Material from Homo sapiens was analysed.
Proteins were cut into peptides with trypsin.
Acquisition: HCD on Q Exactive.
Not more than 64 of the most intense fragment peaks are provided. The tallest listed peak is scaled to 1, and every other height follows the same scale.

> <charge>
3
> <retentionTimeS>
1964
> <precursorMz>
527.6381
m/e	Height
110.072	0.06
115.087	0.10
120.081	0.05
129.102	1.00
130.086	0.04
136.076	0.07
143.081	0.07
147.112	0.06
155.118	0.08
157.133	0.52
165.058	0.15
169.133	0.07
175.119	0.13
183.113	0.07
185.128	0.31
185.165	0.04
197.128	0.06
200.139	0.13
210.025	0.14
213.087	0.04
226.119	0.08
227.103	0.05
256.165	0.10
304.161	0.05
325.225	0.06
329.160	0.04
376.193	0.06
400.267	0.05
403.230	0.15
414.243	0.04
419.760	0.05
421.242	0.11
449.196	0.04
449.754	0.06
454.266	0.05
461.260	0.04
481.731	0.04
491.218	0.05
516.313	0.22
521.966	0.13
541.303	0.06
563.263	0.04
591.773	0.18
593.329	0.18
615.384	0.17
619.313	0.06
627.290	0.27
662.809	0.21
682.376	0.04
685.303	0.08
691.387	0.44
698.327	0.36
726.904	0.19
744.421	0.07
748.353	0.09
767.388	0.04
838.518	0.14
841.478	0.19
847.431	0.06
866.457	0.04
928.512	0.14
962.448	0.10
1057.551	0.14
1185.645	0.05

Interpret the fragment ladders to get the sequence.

Precursor at m/z 527.6381 and 3+, hence neutral mass 1579.892 Da.

The y ladder begins at 19.018 (water plus a proton) and is read from the C-terminus:
y1 175.119: +156.101 = R
y2 304.161: +129.042 = E
y3 403.230: +99.069 = V
y4 516.313: +113.083 = L/I
y5 615.384: +99.071 = V
y6 744.421: +129.037 = E
y7 841.478: +97.057 = P
y8 928.512: +87.034 = S
y9 1057.551: +129.039 = E
y10 1185.645: +128.094 = K
Step from the final y ion to the whole peptide (MH+): 395.25 = a gap, not read here

Partial sequence: [395.25 Da]KESPEVLVER. Leu and Ile weigh the same, so both are written L.

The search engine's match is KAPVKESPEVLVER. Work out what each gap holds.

395.25: KAPV, 395.253 by calculation
Peptide mass: 1579.893 Da (calculated).

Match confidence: 0.99
Annotation: 175.119: y1 | 304.161: y2 | 403.230: y3 | 516.313: y4 | 615.384: y5 | 744.421: y6 | 841.478: y7 | 421.242: y7 2+ | 928.512: y8 | 1057.551: y9 | 1185.645: y10 | 593.329: y10 2+ | 691.387: y12 2+ | 461.260: y12 3+ | 726.904: y13 2+ | 200.139: b2 | 682.376: y12-H2O 2+ | 183.113: b2-NH3 | 521.966: precursor-NH3 3+ | 325.225: int PVK | 454.266: int PVKE